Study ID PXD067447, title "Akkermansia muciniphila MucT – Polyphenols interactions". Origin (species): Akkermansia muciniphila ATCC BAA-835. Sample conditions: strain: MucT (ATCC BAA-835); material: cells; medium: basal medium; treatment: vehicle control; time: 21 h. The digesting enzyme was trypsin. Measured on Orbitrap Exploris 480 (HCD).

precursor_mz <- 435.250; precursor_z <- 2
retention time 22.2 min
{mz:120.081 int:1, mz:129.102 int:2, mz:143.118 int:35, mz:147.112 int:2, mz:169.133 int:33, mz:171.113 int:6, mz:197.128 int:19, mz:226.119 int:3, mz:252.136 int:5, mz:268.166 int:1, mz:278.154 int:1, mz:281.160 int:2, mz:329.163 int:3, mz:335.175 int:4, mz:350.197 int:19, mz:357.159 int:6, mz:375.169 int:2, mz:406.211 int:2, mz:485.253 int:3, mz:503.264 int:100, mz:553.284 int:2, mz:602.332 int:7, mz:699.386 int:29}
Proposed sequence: GLPVPAGMK - near certain, 99%
Modifications: none
Molecular formula: C39H68N10O10S
Calculated monoisotopic mass: 868.4841 Da
Share of listed intensity explained: 96%
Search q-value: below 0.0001
Protein match: Dihydrolipoamide acetyltransferase component of pyruvate dehydrogenase complex (Amuc_0885, B2UQI3)
Taxon: Akkermansia muciniphila
Measured neutral mass: 868.485 Da
Order not shown by the fragments: G1-L2
Ion assignments:
y1+ 147.112
y2+ 278.154
y3+ 335.175
y4+ 406.211
y5+ 503.264
y5++ 252.136
y6+ 602.332
y7+ 699.386
y7++ 350.197
b2+ 171.113
b3+ 268.166
y1-H2O+ 129.102
a2+ 143.118
int PV-CO 169.133
int PV 197.128
int PAG 226.119
int PAGM 357.159
int PVPAGM 553.284